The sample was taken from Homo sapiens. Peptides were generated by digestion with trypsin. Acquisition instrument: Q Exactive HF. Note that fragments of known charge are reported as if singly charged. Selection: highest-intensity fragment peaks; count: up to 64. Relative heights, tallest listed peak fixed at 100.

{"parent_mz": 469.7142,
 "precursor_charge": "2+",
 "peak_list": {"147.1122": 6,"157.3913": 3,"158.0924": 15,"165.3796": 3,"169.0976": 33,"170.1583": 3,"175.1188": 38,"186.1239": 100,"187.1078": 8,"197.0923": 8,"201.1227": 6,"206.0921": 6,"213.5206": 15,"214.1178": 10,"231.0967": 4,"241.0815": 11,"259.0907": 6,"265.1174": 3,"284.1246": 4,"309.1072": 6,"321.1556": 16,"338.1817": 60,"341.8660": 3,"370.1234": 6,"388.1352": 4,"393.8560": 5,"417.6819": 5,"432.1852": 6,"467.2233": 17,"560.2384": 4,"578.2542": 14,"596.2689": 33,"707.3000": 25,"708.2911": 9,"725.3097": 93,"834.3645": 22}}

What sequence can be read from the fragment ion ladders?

The 2+ precursor at m/z 469.7142 corresponds to a neutral mass of 937.414 Da.

Stepping through the y ions from the C-terminus, beginning from water plus a proton (19.018):
y1 175.1188: +156.1010 = R
y2 338.1817: +163.0629 = Y
y3 467.2233: +129.0416 = E
y4 596.2689: +129.0456 = E
y5 725.3097: +129.0408 = E
From the final y ion to the whole peptide (MH+): 213.11 = tentatively G + R, or N + V, order unknown

Result: (213.11 Da)EEEYR, incomplete where a mass is shown.

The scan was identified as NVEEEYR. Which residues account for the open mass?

213.11: NV, 213.111 by calculation
The whole peptide comes to 937.414 Da, against 937.414 measured.

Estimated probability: 0.99
Peak identities: 158.09 y1-NH3 | 175.12 y1 | 186.12 a2 | 197.09 b2-NH3 | 214.12 b2 | 231.10 internal EE-CO | 241.08 internal EE-H2O | 259.09 internal EE | 321.16 y2-NH3 | 338.18 y2 | 370.12 internal EEE-H2O | 388.14 internal EEE | 467.22 y3 | 578.25 y4-H2O | 596.27 y4 | 707.30 y5-H2O | 725.31 y5